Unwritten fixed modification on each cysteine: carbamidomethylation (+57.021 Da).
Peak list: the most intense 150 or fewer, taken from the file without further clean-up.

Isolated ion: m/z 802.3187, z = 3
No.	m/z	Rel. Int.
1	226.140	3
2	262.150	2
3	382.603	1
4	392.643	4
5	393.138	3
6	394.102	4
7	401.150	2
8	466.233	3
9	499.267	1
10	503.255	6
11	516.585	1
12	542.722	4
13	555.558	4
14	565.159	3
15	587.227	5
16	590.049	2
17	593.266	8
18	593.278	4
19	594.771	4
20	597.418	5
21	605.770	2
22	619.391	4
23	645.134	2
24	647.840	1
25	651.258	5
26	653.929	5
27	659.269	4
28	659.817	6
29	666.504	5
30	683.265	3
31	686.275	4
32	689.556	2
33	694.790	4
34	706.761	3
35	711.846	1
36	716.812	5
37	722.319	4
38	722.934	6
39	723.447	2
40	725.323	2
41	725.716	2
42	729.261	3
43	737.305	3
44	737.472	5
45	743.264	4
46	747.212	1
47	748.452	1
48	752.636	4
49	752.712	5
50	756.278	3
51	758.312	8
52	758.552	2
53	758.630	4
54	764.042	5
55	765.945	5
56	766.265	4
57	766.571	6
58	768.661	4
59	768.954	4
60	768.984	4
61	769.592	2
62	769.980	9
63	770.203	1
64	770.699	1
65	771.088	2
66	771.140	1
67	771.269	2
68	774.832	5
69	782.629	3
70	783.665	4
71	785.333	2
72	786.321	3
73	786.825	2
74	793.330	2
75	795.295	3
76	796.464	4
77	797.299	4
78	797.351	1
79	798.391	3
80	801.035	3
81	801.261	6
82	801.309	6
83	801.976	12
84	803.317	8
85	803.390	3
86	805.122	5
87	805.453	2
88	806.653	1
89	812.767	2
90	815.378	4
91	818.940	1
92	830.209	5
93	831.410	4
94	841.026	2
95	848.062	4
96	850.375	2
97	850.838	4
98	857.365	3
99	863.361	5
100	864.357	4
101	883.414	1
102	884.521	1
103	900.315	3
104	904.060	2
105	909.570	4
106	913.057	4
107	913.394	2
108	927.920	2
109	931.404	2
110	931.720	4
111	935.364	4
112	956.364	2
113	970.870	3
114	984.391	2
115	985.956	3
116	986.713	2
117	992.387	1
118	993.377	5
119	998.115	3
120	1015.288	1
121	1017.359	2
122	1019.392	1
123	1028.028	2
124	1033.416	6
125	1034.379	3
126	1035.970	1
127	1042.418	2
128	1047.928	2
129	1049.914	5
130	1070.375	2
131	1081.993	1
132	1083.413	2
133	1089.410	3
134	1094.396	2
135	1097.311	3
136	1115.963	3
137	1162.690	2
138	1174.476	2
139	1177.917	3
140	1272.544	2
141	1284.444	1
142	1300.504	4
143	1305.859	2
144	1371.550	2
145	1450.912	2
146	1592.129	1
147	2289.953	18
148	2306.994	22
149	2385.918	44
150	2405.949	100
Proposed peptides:
1. QLQECRDEEEAS(+79.97)QEEMASR (prob. 90%)
Modifications: phosphorylation on S12
Theoretical neutral mass: 2403.9308 Da
Mass error: +1.4 ppm
Neutral mass: 2403.934 Da
Order not fixed by the main ion series: Q1-C5, D7-A11, E15-A17, S18-R19
Identified fragments: 262.150 y2, 593.266 y5, 659.269 b5, 686.275 b11-NH3++, 694.790 b11++, 722.319 y6, 729.261 y12-H2O++, 793.330 b13-H3PO4++, 815.378 b6, 850.375 y7, 1017.359 y8, 1033.416 y17-H3PO4++, 1042.418 b8-NH3, 1070.375 y9-H2O, 1300.504 b10-NH3, 1371.550 b11-NH3

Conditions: The sample was obtained from Homo sapiens. Recorded for this sample: strain: HEK293T; material: cell lysate; extract: TiO2 phosphopeptide enrichment. Proteins were subjected to digestion with trypsin.